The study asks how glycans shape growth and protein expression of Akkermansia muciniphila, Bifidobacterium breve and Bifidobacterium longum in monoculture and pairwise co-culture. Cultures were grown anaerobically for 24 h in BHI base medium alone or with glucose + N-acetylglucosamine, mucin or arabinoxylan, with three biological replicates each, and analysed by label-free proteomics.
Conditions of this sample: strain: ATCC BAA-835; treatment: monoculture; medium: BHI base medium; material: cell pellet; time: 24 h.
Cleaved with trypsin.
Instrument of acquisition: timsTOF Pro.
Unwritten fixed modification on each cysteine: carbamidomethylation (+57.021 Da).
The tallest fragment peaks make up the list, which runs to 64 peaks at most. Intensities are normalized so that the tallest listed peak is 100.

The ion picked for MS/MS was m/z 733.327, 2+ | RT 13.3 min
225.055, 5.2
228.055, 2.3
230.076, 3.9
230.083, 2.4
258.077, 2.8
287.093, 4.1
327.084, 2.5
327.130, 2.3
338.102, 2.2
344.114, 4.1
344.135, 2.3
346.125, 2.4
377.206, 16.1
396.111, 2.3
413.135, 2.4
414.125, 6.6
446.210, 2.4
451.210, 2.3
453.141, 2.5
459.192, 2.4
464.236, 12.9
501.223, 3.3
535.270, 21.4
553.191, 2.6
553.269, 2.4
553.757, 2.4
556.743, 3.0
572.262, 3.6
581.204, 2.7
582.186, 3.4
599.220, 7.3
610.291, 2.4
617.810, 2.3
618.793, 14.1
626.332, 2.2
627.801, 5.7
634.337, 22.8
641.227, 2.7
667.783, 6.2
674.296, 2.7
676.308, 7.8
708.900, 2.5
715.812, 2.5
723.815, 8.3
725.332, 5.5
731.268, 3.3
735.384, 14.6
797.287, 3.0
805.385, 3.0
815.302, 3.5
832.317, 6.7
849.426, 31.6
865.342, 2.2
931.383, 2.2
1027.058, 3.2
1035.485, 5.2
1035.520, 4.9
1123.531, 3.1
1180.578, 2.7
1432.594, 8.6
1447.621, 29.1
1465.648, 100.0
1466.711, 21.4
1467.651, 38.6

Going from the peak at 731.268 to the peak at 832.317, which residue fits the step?
A difference of 101.049 is observed; it matches threonine (T), residue mass 101.048.

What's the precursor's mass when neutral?
It comes to 1464.639 Da, via (m/z − 1.00728) × 2.

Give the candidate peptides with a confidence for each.
NDGGSWNTVASTEK
Probability: 0.99
Other contenders: none

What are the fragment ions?
377.206 [y3], 464.236 [y4], 535.270 [y5], 634.337 [y6], 735.384 [y7], 849.426 [y8], 618.793 [y12^2], 676.308 [y13^2], 230.076 [b2], 287.093 [b3], 344.114 [b4], 731.268 [b7], 832.317 [b8], 931.383 [b9], 413.135 [b5-H2O], 414.125 [b5-NH3], 599.220 [b6-H2O], 1465.648 [precursor]

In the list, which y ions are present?
y3, y4, y5, y6, y7, y8, y12 and y13.

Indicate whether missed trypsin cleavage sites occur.
No, none.

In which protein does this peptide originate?
Outer membrane autotransporter barrel domain protein (Amuc_0687, B2UPY9), residues 320 to 333.

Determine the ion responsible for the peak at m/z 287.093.
The ion b3 accounts for m/z 287.093: the first 3 residues (NDG), charge 1+.